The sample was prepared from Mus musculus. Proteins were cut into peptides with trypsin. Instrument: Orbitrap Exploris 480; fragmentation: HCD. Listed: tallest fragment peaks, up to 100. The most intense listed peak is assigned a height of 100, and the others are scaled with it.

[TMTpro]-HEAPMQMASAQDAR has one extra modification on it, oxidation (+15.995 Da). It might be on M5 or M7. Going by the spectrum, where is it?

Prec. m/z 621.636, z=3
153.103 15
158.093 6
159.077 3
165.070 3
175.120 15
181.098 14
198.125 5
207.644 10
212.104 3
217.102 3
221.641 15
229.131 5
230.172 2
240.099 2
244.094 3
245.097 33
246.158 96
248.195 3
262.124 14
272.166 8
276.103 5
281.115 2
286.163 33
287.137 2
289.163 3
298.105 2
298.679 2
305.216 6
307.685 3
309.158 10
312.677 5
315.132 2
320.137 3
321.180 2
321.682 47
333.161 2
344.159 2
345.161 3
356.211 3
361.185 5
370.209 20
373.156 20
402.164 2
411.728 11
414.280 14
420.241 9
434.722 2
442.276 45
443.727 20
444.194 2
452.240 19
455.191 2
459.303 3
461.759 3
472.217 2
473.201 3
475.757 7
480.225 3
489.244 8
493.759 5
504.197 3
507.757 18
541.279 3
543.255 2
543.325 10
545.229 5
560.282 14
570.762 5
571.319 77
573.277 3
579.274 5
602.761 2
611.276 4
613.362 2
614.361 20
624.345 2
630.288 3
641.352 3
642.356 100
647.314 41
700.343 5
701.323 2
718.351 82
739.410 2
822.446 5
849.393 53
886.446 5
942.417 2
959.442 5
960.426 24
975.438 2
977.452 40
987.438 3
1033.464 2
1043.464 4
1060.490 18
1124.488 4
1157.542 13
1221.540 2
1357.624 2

The modification is placed on M5, which gives [TMTpro]-HEAPM[Oxidation]QMASAQDAR. Ion evidence (b5^2 at 443.727, y8 at 849.393 and y9 at 977.452) fits M5, not M7.

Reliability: 0.99
Ion assignments:
mz,ion
175.120,y1
246.158,y2
361.185,y3
181.098,y3^2
489.244,y4
560.282,y5
647.314,y6
718.351,y7
849.393,y8
977.452,y9
1124.488,y10
1221.540,y11
611.276,y11^2
442.276,b1
221.641,b1^2
571.319,b2
286.163,b2^2
642.356,b3
321.682,b3^2
739.410,b4
370.209,b4^2
886.446,b5
443.727,b5^2
507.757,b6^2
573.277,b7^2
158.093,y1-NH3
229.131,y2-NH3
344.159,y3-NH3
472.217,y4-NH3
543.255,y5-NH3
630.288,y6-NH3
700.343,y7-H2O
701.323,y7-NH3
959.442,y9-H2O
960.426,y9-NH3
480.225,y9-H2O^2
1060.490,y10-CH4SO
1157.542,y11-CH4SO
579.274,y11-CH4SO^2
602.761,y11-NH3^2
624.345,b3-H2O
312.677,b3-H2O^2
822.446,b5-CH4SO
434.722,b5-H2O^2
1357.624,b10-NH3
414.280,a1
543.325,a2
614.361,a3
159.077,internal AS
217.102,internal PM[Oxidation]-CO
244.094,internal QD
245.097,internal PM[Oxidation]
276.103,internal M[Oxidation]Q
287.137,internal SAQ
315.132,internal AQD
373.156,internal PM[Oxidation]Q
402.164,internal SAQD
444.194,internal APM[Oxidation]Q
504.197,internal PM[Oxidation]QM
305.216,tag ion